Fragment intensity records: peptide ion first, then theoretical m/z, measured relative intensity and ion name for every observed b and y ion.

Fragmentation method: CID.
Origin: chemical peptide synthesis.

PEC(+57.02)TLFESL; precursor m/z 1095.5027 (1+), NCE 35
[348.177, 1%] y3
[387.133, 29%] b3
[488.181, 12%] b4
[495.245, 1%] y4
[601.265, 41%] b5
[608.329, 1%] y5
[709.377, 2%] y6
[748.333, 60%] b6
[869.407, 11%] y7
[877.376, 100%] b7
[964.408, 72%] b8
[998.450, 1%] y8

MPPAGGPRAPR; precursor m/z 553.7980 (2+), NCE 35
[175.119, 9%] y1
[229.101, 8%] b2
[272.172, 11%] y2
[298.685, 1%] y5(2+)
[326.153, 10%] b3
[327.196, 3%] y6(2+)
[343.209, 12%] y3
[355.706, 5%] y7(2+)
[391.225, 3%] y8(2+)
[397.190, 5%] b4
[418.216, 2%] b9(2+)
[439.751, 71%] y9(2+)
[454.212, 8%] b5
[488.278, 100%] y10(2+)
[499.310, 8%] y4
[511.233, 8%] b6
[596.363, 6%] y5
[608.286, 2%] b7
[653.384, 5%] y6
[710.406, 12%] y7
[764.387, 26%] b8
[781.443, 17%] y8
[835.424, 10%] b9
[878.495, 57%] y9
[932.477, 14%] b10
[975.548, 5%] y10

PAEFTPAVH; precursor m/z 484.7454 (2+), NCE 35
[156.077, 52%] y1
[169.097, 39%] b2
[212.121, 1%] y4(2+)
[255.145, 7%] y2
[262.645, 1%] y5(2+)
[298.140, 45%] b3
[326.182, 3%] y3
[400.701, 2%] y7(2+)
[423.235, 68%] y4
[436.219, 1%] y8(2+)
[445.208, 30%] b4
[524.283, 39%] y5
[546.256, 22%] b5
[643.309, 1%] b6
[671.351, 61%] y6
[714.346, 5%] b7
[800.394, 95%] y7
[813.414, 100%] b8
[871.431, 28%] y8

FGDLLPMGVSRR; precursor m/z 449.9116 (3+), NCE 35
[166.114, 1%] y2(2+)
[175.119, 3%] y1
[205.097, 15%] b2
[209.630, 1%] y3(2+)
[259.164, 1%] y4(2+)
[320.124, 14%] b3
[331.220, 1%] y2
[353.195, 1%] y6(2+)
[401.721, 44%] y7(2+)
[418.252, 1%] y3
[433.208, 8%] b4
[458.263, 33%] y8(2+)
[514.805, 36%] y9(2+)
[517.320, 1%] y4
[546.292, 8%] b5
[572.319, 100%] y10(2+)
[574.342, 47%] y5
[587.308, 2%] b11(2+)
[600.830, 93%] y11(2+)
[643.345, 1%] b6
[705.382, 1%] y6
[774.385, 1%] b7
[802.435, 1%] y7
[831.407, 1%] b8
[930.475, 1%] b9

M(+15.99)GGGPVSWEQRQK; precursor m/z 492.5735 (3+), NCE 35
[147.113, 1%] y1
[205.064, 7%] b2
[216.140, 1%] y3(2+)
[262.086, 2%] b3
[275.171, 1%] y2
[280.169, 8%] y4(2+)
[319.107, 2%] b4
[344.690, 8%] y5(2+)
[416.160, 1%] b5
[431.272, 2%] y3
[437.730, 7%] y6(2+)
[481.246, 35%] y7(2+)
[515.228, 2%] b6
[530.780, 6%] y8(2+)
[559.331, 3%] y4
[579.307, 27%] y9(2+)
[601.275, 2%] b11(2+)
[602.260, 3%] b7
[607.817, 30%] y10(2+)
[636.328, 85%] y11(2+)
[664.839, 100%] y12(2+)
[665.304, 100%] b12(2+)
[688.374, 5%] y5
[788.340, 1%] b8
[874.453, 1%] y6
[917.382, 1%] b9
[961.485, 1%] y7
[1045.441, 1%] b10
[1201.542, 1%] b11

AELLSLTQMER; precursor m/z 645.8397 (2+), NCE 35
[201.087, 8%] b2
[304.162, 10%] y2
[314.171, 33%] b3
[332.658, 1%] y5(2+)
[389.200, 1%] y6(2+)
[427.255, 24%] b4
[435.202, 23%] y3
[489.258, 2%] y8(2+)
[514.287, 13%] b5
[545.800, 32%] y9(2+)
[563.261, 29%] y4
[610.321, 6%] y10(2+)
[627.371, 33%] b6
[664.308, 68%] y5
[728.419, 10%] b7
[777.392, 30%] y6
[856.477, 10%] b8
[864.424, 100%] y7
[977.508, 27%] y8
[987.518, 10%] b9
[1090.593, 10%] y9
[1116.561, 10%] b10
[1219.635, 1%] y10

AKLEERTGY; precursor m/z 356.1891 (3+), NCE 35
[157.115, 1%] b3(2+)
[182.081, 27%] y1
[200.139, 4%] b2
[221.637, 4%] b4(2+)
[239.103, 9%] y2
[248.629, 1%] y4(2+)
[286.158, 6%] b5(2+)
[313.151, 3%] y5(2+)
[313.223, 3%] b3
[340.150, 11%] y3
[364.208, 20%] b6(2+)
[377.672, 1%] y6(2+)
[414.732, 16%] b7(2+)
[434.214, 50%] y7(2+)
[442.266, 3%] b4
[443.243, 100%] b8(2+)
[496.251, 9%] y4
[498.261, 16%] y8(2+)
[571.309, 1%] b5
[625.294, 6%] y5
[727.410, 1%] b6
[754.337, 1%] y6
[867.421, 1%] y7

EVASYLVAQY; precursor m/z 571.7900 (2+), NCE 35
[182.081, 68%] y1
[229.118, 1%] b2
[300.155, 1%] b3
[310.140, 6%] y2
[381.177, 36%] y3
[550.251, 9%] b5
[593.329, 6%] y5
[663.335, 14%] b6
[756.393, 3%] y6
[762.403, 36%] b7
[833.440, 7%] b8
[843.425, 2%] y7
[961.499, 100%] b9
[1013.530, 1%] y9

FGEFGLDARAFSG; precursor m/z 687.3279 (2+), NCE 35
[205.097, 7%] b2
[310.140, 6%] y3
[334.140, 33%] b3
[362.175, 1%] y7(2+)
[381.177, 3%] y4
[447.227, 2%] y9(2+)
[481.208, 23%] b4
[497.243, 5%] b9(2+)
[520.762, 10%] y10(2+)
[532.762, 27%] b10(2+)
[537.278, 27%] y5
[538.230, 19%] b5
[585.283, 6%] y11(2+)
[606.296, 44%] b11(2+)
[608.315, 52%] y6
[613.794, 6%] y12(2+)
[649.812, 32%] b12(2+)
[651.314, 34%] b6
[723.342, 92%] y7
[766.341, 23%] b7
[836.426, 29%] y8
[837.378, 23%] b8
[893.448, 100%] y9
[993.479, 25%] b9
[1040.516, 50%] y10
[1064.516, 32%] b10
[1169.559, 4%] y11
[1211.584, 22%] b11
[1226.580, 3%] y12

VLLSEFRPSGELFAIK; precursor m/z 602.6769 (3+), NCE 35
[213.160, 37%] b2
[239.655, 1%] y4(2+)
[260.197, 1%] y2
[296.197, 1%] y5(2+)
[326.244, 13%] b3
[331.234, 1%] y3
[360.718, 1%] y6(2+)
[389.229, 1%] y7(2+)
[413.276, 4%] b4
[432.745, 1%] y8(2+)
[471.774, 1%] b8(2+)
[478.302, 1%] y4
[481.271, 4%] y9(2+)
[515.290, 2%] b9(2+)
[542.318, 10%] b5
[543.801, 3%] b10(2+)
[559.322, 4%] y10(2+)
[591.386, 3%] y5
[608.322, 1%] b11(2+)
[632.856, 27%] y11(2+)
[664.864, 1%] b12(2+)
[689.387, 2%] b6
[720.429, 1%] y6
[738.398, 1%] b13(2+)
[740.893, 100%] y13(2+)
[773.917, 1%] b14(2+)
[777.451, 1%] y7
[830.459, 1%] b15(2+)
[845.488, 6%] b7
[853.977, 36%] y15(2+)
[864.483, 1%] y8
[942.541, 1%] b8
[961.535, 12%] y9
[1029.573, 1%] b9
[1086.594, 1%] b10
[1215.637, 1%] b11
[1264.705, 1%] y11
[1328.721, 1%] b12
[1480.779, 1%] y13

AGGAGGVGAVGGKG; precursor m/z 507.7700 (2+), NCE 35
[186.087, 11%] b3
[204.134, 4%] y2
[257.124, 15%] b4
[261.156, 8%] y3
[273.156, 1%] y7(2+)
[314.146, 11%] b5
[318.177, 56%] y4
[322.690, 1%] y8(2+)
[351.201, 1%] y9(2+)
[371.167, 8%] b6
[379.711, 2%] y10(2+)
[415.230, 4%] y11(2+)
[417.246, 30%] y5
[443.741, 26%] y12(2+)
[470.236, 66%] b7
[470.254, 66%] b13(2+)
[472.251, 12%] y13(2+)
[488.283, 12%] y6
[527.257, 5%] b8
[545.304, 100%] y7
[598.294, 12%] b9
[644.373, 19%] y8
[697.363, 41%] b10
[701.394, 31%] y9
[754.384, 10%] b11
[758.416, 78%] y10
[811.406, 9%] b12
[829.453, 6%] y11
[886.474, 5%] y12
[939.501, 1%] b13
[943.496, 1%] y13

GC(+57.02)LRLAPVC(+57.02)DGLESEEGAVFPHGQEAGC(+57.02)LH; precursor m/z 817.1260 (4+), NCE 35
[244.126, 2%] b4(2+)
[269.161, 1%] y2
[279.129, 5%] y5(2+)
[331.143, 6%] b3
[336.187, 2%] b6(2+)
[369.166, 2%] y10(3+)
[407.679, 3%] y7(2+)
[418.189, 3%] y11(3+)
[429.191, 4%] y3
[434.247, 6%] b8(2+)
[436.190, 4%] y8(2+)
[451.212, 4%] y12(3+)
[486.213, 5%] y4
[487.245, 7%] b4
[504.719, 12%] y9(2+)
[514.262, 9%] b9(2+)
[553.246, 23%] y10(2+)
[557.250, 9%] y5
[600.287, 10%] b11(2+)
[600.329, 10%] b5
[608.937, 6%] y17(3+)
[626.780, 57%] y11(2+)
[651.951, 6%] y18(3+)
[656.829, 24%] b12(2+)
[671.366, 40%] b6
[676.314, 40%] y12(2+)
[686.293, 31%] y6
[708.653, 25%] y20(3+)
[711.833, 44%] y13(2+)
[721.350, 47%] b13(2+)
[740.344, 100%] y14(2+)
[764.866, 46%] b14(2+)
[768.419, 27%] b7
[799.044, 46%] b22(3+)
[800.339, 52%] y22(3+)
[804.865, 78%] y15(2+)
[829.387, 14%] b15(2+)
[833.362, 5%] y23(3+)
[860.737, 11%] b24(3+)
[865.713, 6%] y24(3+)
[867.487, 23%] b8
[869.386, 22%] y16(2+)
[871.373, 9%] y8
[889.392, 10%] y25(3+)
[893.909, 50%] b16(2+)
[903.751, 10%] b25(3+)
[912.902, 41%] y17(2+)
[922.419, 17%] b17(2+)
[927.430, 8%] b26(3+)
[946.438, 5%] b27(3+)
[957.938, 15%] b18(2+)
[977.423, 58%] y18(2+)
[999.781, 6%] b28(3+)
[1007.472, 48%] b19(2+)
[1008.432, 24%] y9
[1016.815, 14%] y28(3+)
[1027.518, 10%] b9
[1033.965, 10%] y19(2+)
[1037.476, 6%] b29(3+)
[1062.476, 10%] y20(2+)
[1105.484, 13%] y10
[1129.533, 7%] b21(2+)
[1142.545, 9%] b10
[1198.062, 1%] b22(2+)
[1199.566, 5%] b11
[1200.005, 5%] y22(2+)
[1226.573, 7%] b23(2+)
[1249.539, 4%] y23(2+)
[1252.553, 5%] y11
[1298.066, 1%] y24(2+)
[1333.584, 3%] y25(2+)
[1351.621, 1%] y12
[1355.123, 5%] b25(2+)
[1390.126, 2%] y26(2+)
[1422.658, 1%] y13
[1479.680, 1%] y14
[1499.168, 1%] b28(2+)
[1528.725, 1%] b14